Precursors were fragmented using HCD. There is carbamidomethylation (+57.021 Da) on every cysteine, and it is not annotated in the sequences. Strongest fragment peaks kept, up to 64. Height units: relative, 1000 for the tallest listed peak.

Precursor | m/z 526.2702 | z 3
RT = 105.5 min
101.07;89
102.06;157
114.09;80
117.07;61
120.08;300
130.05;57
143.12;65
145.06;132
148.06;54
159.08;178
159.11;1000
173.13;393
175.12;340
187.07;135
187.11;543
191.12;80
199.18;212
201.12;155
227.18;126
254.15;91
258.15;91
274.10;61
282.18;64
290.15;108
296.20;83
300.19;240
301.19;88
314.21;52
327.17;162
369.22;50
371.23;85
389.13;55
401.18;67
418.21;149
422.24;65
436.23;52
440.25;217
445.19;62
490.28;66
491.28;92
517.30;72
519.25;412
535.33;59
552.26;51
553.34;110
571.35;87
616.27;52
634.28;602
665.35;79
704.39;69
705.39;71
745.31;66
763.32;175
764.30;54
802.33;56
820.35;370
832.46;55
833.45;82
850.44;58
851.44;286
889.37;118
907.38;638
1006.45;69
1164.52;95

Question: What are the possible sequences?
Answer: SVLLSAVSGEDTQDR (almost certain)

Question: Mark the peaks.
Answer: 101.07 immonium Q, 102.06 immonium E, 117.07 internal-SG-CO, 145.06 internal-SG, 159.08 internal-SA, 159.11 a2, 173.13 internal-LS-CO, 175.12 y1, 187.07 internal-GE, 187.11 b2, 199.18 internal-LL-CO, 201.12 internal-LS, 227.18 internal-LL, 258.15 internal-SAV, 274.10 internal-SGE, 282.18 b3-H2O, 290.15 y2, 296.20 internal-LLS-H2O, 300.19 b3, 314.21 internal-LLS, 371.23 internal-LSAV, 389.13 internal-SGED, 401.18 y3-NH3, 418.21 y3, 445.19 y8-H2O(2+), 519.25 y4, 553.34 b6-H2O, 571.35 b6, 616.27 y5-H2O, 634.28 y5, 745.31 y6-H2O, 802.33 y7-H2O, 820.35 y7, 889.37 y8-H2O, 907.38 y8, 1006.45 y9, 1164.52 y11

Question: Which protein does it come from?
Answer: Eukaryotic translation initiation factor 3 subunit A (EIF3A, Q14152), residues 126 to 140.